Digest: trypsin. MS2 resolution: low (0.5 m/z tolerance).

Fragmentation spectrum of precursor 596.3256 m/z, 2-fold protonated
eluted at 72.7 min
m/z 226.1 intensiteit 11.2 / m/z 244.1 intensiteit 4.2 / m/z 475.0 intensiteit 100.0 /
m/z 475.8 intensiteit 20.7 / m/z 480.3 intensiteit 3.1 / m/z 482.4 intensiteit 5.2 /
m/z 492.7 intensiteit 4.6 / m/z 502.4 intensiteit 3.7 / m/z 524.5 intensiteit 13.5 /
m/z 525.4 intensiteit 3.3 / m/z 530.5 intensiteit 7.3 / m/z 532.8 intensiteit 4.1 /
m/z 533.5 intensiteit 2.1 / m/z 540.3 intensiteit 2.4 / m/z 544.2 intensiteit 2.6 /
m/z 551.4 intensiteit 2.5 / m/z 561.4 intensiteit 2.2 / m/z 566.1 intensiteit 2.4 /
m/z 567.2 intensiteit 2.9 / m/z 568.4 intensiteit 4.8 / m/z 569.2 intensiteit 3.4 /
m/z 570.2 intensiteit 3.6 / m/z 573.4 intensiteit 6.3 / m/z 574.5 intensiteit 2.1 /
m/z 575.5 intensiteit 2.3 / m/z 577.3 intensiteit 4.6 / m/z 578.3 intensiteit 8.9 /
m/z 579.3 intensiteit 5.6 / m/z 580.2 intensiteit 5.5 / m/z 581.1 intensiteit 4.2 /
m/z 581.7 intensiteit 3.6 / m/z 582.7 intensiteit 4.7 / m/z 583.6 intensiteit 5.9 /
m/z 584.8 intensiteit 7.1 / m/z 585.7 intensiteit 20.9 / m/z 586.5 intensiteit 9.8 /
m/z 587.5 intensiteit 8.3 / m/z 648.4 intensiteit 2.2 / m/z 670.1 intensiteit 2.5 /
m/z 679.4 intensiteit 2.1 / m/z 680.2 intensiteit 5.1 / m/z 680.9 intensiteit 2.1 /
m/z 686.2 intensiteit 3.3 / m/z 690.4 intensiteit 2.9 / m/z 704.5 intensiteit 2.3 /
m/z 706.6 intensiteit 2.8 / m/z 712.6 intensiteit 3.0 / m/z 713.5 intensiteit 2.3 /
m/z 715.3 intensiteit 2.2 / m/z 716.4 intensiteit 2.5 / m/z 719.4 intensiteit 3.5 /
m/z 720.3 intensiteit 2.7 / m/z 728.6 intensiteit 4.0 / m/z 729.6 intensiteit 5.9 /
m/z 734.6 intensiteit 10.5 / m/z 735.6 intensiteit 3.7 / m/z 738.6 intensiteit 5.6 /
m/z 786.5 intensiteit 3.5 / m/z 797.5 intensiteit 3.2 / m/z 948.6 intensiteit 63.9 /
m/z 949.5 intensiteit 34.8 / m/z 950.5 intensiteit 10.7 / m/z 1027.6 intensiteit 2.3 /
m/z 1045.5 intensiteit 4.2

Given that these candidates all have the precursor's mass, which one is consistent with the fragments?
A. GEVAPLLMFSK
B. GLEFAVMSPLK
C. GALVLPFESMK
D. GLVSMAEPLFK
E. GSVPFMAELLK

The answer is E. Matching the b and y ions to the spectrum gives 4 for A, 2 for B, 6 for C, 2 for D and 9 for E.

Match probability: 99%
Fragment ions: {"b3-H2O+": 226.1, "b3+": 244.1, "y8++": 475.0, "y4+": 502.4, "y9++": 524.5, "y5+": 573.4, "y5+ M+1": 574.5, "b7+": 690.4, "y6+": 704.5, "y8+": 948.6, "y8+ M+1": 949.5, "b10-H2O+": 1027.6, "b10+": 1045.5}